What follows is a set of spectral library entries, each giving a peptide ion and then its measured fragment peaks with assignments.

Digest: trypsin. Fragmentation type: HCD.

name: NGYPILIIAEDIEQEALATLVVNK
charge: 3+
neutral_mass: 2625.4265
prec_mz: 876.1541
110.0717	195
120.0813	708
129.1028	435 y(1)-H2O
130.0868	155 y(1)-NH3
136.0762	1000 Y immonium
143.1189	84
147.1136	306 y(1)
157.1341	84 internal-IA-CO
159.0923	167
171.1133	105
172.0726	259 b(2)
175.1200	253
183.1497	246 internal-PI-CO
185.1290	111 internal-IA
197.1292	94 internal-TL-H2O
199.1813	82 internal-IL-CO
201.0871	75 internal-AE
201.1244	189 internal-DI-CO
211.1450	260 internal-PI
212.1037	76
213.1598	74 internal-LV
215.1398	175 internal-TL
225.1238	68 internal-IE-H2O
227.1768	94 internal-IL
228.1345	87
229.1196	103 internal-DI
240.0985	115 internal-EQ-H2O
243.1350	87 internal-IE
253.0937	116
258.1094	113 internal-EQ
261.1569	288 y(2)
268.1660	109
276.0992	93
300.1586	101
316.1161	87 internal-AED
318.1091	69 b(3)-NH3
324.2298	312 internal-PIL
335.1363	488 b(3)
358.1613	70 internal-EDI
360.2258	253 y(3)
365.2211	91
429.1968	138 internal-IAED
437.3144	189 internal-PILI
459.2975	170 y(4)
550.4011	92 internal-PILII
572.3835	75 y(5)
641.3366	89 b(6)-NH3
658.3633	136 b(6)
673.4278	174 y(6)
744.4689	330 y(7)
754.4182	99 b(7)-NH3
761.4228	120
763.4047	66 y(14)-NH3²⁺
771.4464	165 b(7)
857.5717	140
865.5141	126
866.4916	66
874.4955	114
886.3907	72
928.6135	154
1057.6373	120 y(10)
1058.6104	67
1185.6741	86 y(11)
1314.7236	78 y(12)
//
Reliability: 0.90

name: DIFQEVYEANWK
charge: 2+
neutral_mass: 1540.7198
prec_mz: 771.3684
110.0718	182
120.0813	1000 F immonium
129.1028	325 y(1)-H2O
130.0658	37
130.0868	90 y(1)-NH3
136.0763	282 Y immonium
143.1184	67
147.1134	131 y(1)
157.1342	34
159.0924	108 W immonium
165.1030	118
171.1134	48
171.1501	39
173.1293	52
175.1199	147
183.1144	37
183.1497	111
185.1655	41
197.1295	73
199.1811	46
201.1242	439 a(2)
203.1033	36
211.1448	94
213.1610	32
215.1399	120
216.1352	40
219.1503	123
225.1244	71
227.1029	54
227.1765	34
229.1193	193 b(2)
230.1178	32
231.0961	51
243.1344	40
247.1454	91
254.1513	38
258.1099	54 internal-QE
266.1573	33
276.1352	161 internal-FQ
283.1441	54
288.1199	70
293.1138	40 internal-YE
300.1566	46
310.2144	33
333.1934	83 y(2)
353.2220	33
376.1887	33 b(3)
405.1781	67 internal-FQE
447.2377	78 y(3)
501.2482	34 y(4)-NH3
518.2750	102 y(4)
633.2916	35 b(5)
647.3204	70 y(5)
810.3793	142 y(6)
820.3874	50
850.3743	39
909.4453	92 y(7)
997.4443	40
1038.4945	134 y(8)
1068.4825	54
1139.5199	78
1149.5270	51 y(9)-NH3
1150.5496	38
1208.7069	125
//
Reliability: 0.99

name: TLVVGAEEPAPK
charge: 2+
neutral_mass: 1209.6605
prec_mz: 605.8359
110.0717	242
120.0813	357
129.0665	82
129.1028	630 y(1)-H2O
130.0870	207 y(1)-NH3
136.0763	263
141.1028	297
143.1186	247
147.1135	331 y(1)
152.0201	109
155.0818	96
158.0930	80
169.0616	89
169.0977	232
171.1136	116
171.1498	80
173.1292	105
175.1197	340
179.0822	501
186.0877	130
187.0725	81
187.1448	403 a(2)
197.0926	1000
199.1814	129
201.1242	121
215.1401	372 b(2)
226.1191	203
244.1662	163 y(2)
274.1043	164
282.1280	177
300.1379	262
310.1233	299
314.2080	99 b(3)
322.1884	162
326.1220	196
327.1670	111
328.1333	774
355.1623	319
399.2074	172
412.2578	173 y(4)
427.2029	144
455.1634	89
510.2405	115
526.1991	78
541.3404	105 b(6)
583.2099	118
591.8216	95
597.8215	82
598.3204	86
607.7995	121
680.2760	985
692.2733	85
740.4799	87
781.3239	525
783.3198	94
798.4030	248 y(8)
827.3357	204
880.3912	163
887.4264	100
897.4724	160 y(9)
996.5328	105 y(10)
1011.4397	89
1027.4563	173
1110.4661	120
//
Reliability: 0.99

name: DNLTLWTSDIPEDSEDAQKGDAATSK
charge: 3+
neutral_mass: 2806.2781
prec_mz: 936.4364
110.0719	650
120.0814	628
129.1029	1000 y(1)-H2O
130.0871	201 y(1)-NH3
136.0764	579
143.1179	101
147.1135	378 y(1)
159.0922	326 y(3)-H2O²⁺
171.1133	128
175.1198	762
178.0618	110
183.1498	287
185.1653	107
187.1449	139
195.0892	391
197.1297	168
199.1082	99
200.1411	107
201.1246	193
211.1455	198
215.1401	272
225.1238	106
227.1033	150
228.1354	103
230.0784	744 b(2)
244.1657	150
286.1411	138
304.1150	271 internal-TSD
335.1927	119 y(3)
343.1644	254 b(3)
347.1764	117
358.1498	160
409.1709	210
426.1998	529 b(4)-H2O
427.1947	156
444.2115	277 b(4)
477.2729	125 y(5)
488.2556	104 internal-LWTS
490.1886	162
539.2860	198 b(5)-H2O
575.2819	104
585.2719	120
603.2765	126
619.3318	192
649.3201	175 y(7)
777.4228	124 y(8)
815.8646	112 y(16)-H2O²⁺
824.8704	836 y(16)²⁺
881.4105	145 y(17)²⁺
906.4101	100
907.4451	102
917.4764	101
918.4432	202
919.4337	180
976.5225	110 y(10)
982.4446	167 y(19)²⁺
1032.9807	165 y(20)²⁺
1091.5385	150 y(11)
1126.5087	173
1183.5565	108
1220.5715	109 y(12)
1307.6117	127 y(13)
1432.7396	129
1648.7441	594 y(16)
//
Reliability: 0.99

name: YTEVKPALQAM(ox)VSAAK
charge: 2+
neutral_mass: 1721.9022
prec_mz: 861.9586
129.1029	1000 y(1)-H2O
130.0872	50 y(1)-NH3
136.0763	181 Y immonium
147.1137	167 y(1)
169.0986	36 internal-PA
183.1139	57
192.1025	36
201.1244	72 y(2)-NH3
213.0881	42 internal-TE-H2O
218.1511	107 y(2)
226.4649	34
228.1714	214 internal-VK
229.1191	37 internal-EV
231.0978	89 internal-TE
237.1243	191 a(2)
247.1090	378 b(2)-H2O
265.1192	288 b(2)
289.1882	57 y(3)
330.1670	130 internal-TEV
348.1590	45
376.1526	776 b(3)-H2O
376.2206	151 y(4)
394.1624	706 b(3)
410.2444	49 internal-PALQ
465.2357	167 a(4)
475.2160	71 b(4)-H2O
475.2974	53
481.2811	53 internal-PALQA
493.2306	230 b(4)
551.3035	59 b(10)²⁺
551.8038	107 y(11)²⁺
558.3274	37 y(6)-CH4SO
564.3157	38
583.8481	58 y(12)-CH4SO²⁺
615.8492	122 y(12)²⁺
621.3338	45
622.3228	56 y(6)
628.3165	57 internal-PALQAM(ox)
629.3701	63
663.3887	41
665.3839	33 y(13)²⁺
693.3634	57 y(7)
727.3836	85
750.4185	33
757.4241	49 y(8)-CH4SO
800.9498	48
821.4406	93
829.9651	160 precursor-CH4SO²⁺
852.9537	31 precursor-H2O²⁺
870.5110	43 y(9)-CH4SO
885.4614	42
892.4937	34
902.5008	32 b(8)
934.5016	41 y(9)
941.5494	36 y(10)-CH4SO
956.4884	38
1005.5457	57 y(10)
1020.5944	39
1038.5984	892 y(11)-CH4SO
1084.5803	63 b(10)-NH3
1101.5942	41 b(10)
1102.5970	898 y(11)
1166.6929	129 y(12)-CH4SO
1230.6884	161 y(12)
//
Reliability: 0.99